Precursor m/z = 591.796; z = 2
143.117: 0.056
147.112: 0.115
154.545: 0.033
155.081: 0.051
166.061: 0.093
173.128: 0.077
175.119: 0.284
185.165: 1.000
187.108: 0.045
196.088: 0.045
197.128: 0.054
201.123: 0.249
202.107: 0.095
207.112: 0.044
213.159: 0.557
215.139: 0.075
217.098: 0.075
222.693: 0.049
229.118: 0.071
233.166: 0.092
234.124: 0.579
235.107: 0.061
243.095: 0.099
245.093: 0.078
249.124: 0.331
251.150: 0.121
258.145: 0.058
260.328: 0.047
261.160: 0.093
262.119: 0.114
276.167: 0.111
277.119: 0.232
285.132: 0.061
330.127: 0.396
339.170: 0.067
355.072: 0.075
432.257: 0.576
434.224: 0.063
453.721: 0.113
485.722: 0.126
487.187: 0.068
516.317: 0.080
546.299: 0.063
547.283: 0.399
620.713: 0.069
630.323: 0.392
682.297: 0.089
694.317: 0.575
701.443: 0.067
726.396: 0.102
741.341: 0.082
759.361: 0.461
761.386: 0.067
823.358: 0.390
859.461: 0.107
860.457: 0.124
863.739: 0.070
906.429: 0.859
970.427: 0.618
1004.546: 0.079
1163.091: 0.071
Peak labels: y1 +R at 175.119, y2 +T at 276.167, y4 +GV at 432.257, y5 +N[Deamidated] at 547.283, y6 +M[Oxidation] at 694.317, y7 +E at 823.358, y8 +F at 970.427, y8^2 at 485.722, b2 +VL at 213.159, y6-CH4SO at 630.323, y7-CH4SO at 759.361, y8-CH4SO at 906.429, y8-CH4SO^2 at 453.721, a2 at 185.165, VT-CO internal at 173.128, VT internal at 201.123, LF-CO internal at 233.166, FE-CO internal at 249.124, GVT internal at 258.145, LF internal at 261.160, FE internal at 277.119
Leading candidate: VLFEM[Oxidation]N[Deamidated]GVTR
Est. probability: 99%
Chemical formula: C51H83N13O17S | Calculated monoisotopic mass: 1181.5751 Da | Matched intensity: 67% | Bond coverage: 7 of 9 | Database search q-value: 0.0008 | Protein: Large ribosomal subunit protein uL16 (rplP, Q6MJ21) | Measured neutral mass: 1181.577 Da

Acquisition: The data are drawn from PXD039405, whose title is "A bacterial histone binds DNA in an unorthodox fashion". Conditions of this sample: organism: Bdellovibrio bacteriovorus; material: cells; extract: whole cell extract; method: Q Exactive, HCD, 120 min gradient. Peptides were generated by digestion with trypsin. These are HCD spectra.